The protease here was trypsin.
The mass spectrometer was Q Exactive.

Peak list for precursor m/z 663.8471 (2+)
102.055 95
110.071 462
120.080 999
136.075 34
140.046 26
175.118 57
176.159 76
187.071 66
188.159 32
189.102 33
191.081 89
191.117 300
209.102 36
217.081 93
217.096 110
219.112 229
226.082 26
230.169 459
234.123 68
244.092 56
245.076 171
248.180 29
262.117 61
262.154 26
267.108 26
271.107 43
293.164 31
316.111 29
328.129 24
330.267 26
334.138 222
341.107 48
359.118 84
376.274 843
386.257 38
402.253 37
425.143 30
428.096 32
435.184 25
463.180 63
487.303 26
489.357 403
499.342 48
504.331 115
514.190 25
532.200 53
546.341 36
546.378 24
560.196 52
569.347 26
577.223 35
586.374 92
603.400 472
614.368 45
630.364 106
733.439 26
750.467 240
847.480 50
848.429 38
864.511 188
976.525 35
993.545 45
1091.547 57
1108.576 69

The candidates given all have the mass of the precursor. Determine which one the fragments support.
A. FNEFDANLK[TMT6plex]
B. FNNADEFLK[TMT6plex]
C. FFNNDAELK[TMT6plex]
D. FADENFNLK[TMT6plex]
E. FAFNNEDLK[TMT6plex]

FADENFNLK[TMT6plex] (D).

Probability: 0.99
Ions assigned: E immonium at 102.055, F immonium at 120.080, internal-AD at 187.071, a2 at 191.117, internal-DE-CO at 217.081, b2 at 219.112, internal-EN-H2O at 226.082, cleaved tag at 230.169, internal-NF-CO at 234.123, internal-EN at 244.092, internal-DE at 245.076, internal-NF at 262.117, internal-ADE at 316.111, b3 at 334.138, internal-DEN-H2O at 341.107, internal-DEN at 359.118, y1 at 376.274, a4 at 435.184, b4 at 463.180, y2 at 489.357, b5-NH3 at 560.196, b5 at 577.223, y3-NH3 at 586.374, y3 at 603.400, y4-NH3 at 733.439, y4 at 750.467, y5-NH3 at 847.480, y5 at 864.511, y6-NH3 at 976.525, y6 at 993.545, y7-NH3 at 1091.547, y7 at 1108.576